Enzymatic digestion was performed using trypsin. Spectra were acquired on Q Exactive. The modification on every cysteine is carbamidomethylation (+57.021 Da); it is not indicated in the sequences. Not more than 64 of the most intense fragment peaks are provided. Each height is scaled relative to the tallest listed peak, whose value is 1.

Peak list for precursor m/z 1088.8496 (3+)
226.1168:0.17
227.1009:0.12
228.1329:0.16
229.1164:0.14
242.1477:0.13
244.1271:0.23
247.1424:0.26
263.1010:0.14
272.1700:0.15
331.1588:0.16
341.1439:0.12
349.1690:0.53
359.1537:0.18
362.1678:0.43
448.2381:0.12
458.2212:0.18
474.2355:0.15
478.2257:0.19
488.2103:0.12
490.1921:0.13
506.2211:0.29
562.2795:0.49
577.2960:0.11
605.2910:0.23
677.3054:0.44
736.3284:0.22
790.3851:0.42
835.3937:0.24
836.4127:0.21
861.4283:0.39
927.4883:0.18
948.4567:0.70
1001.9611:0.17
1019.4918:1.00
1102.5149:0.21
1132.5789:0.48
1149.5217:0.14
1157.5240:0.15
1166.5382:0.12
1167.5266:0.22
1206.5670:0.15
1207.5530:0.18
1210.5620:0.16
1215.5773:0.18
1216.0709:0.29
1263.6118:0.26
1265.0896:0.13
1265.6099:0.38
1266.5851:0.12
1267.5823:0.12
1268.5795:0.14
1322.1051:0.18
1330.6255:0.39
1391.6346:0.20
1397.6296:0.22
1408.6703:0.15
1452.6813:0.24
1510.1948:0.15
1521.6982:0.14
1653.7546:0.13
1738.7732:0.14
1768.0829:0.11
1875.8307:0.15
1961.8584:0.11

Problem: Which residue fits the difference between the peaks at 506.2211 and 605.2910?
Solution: The interval measures 99.0699 and matches valine (V), residue mass 99.0684.

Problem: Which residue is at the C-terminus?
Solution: Lysine (K).

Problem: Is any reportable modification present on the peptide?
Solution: No.

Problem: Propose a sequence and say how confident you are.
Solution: VFDSGVMVVQLQSHSEEEMIASALDNVSDK
P(correct): 99%

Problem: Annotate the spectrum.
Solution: 228.1329 = VQ internal; 229.1164 = LD internal; 242.1477 = QL internal; 244.1271 = y2-H2O; 247.1424 = b2; 263.1010 = FD internal; 331.1588 = y3-H2O; 349.1690 = y3; 359.1537 = DSGV internal; 362.1678 = b3; 448.2381 = y4; 478.2257 = a5; 488.2103 = b5-H2O; 506.2211 = b5; 562.2795 = y5; 577.2960 = a6; 605.2910 = b6; 677.3054 = y6; 736.3284 = b7; 790.3851 = y7; 835.3937 = b8; 861.4283 = y8; 948.4567 = y9; 1019.4918 = y10; 1132.5789 = y11; 1157.5240 = y21-NH3^2; 1206.5670 = y22-H2O^2; 1215.5773 = y22^2; 1216.0709 = y22^2 13C; 1263.6118 = y12; 1265.0896 = y23^2; 1322.1051 = y24-NH3^2; 1330.6255 = y24^2; 1408.6703 = y26^2; 1521.6982 = y14; 1961.8584 = y18

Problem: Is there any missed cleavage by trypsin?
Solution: There are none.

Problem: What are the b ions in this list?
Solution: b2, b3, b5, b6, b7 and b8.

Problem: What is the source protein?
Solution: Vacuolar protein-sorting-associated protein 36 (VPS36, A0A671VRP0), residues 305 to 334.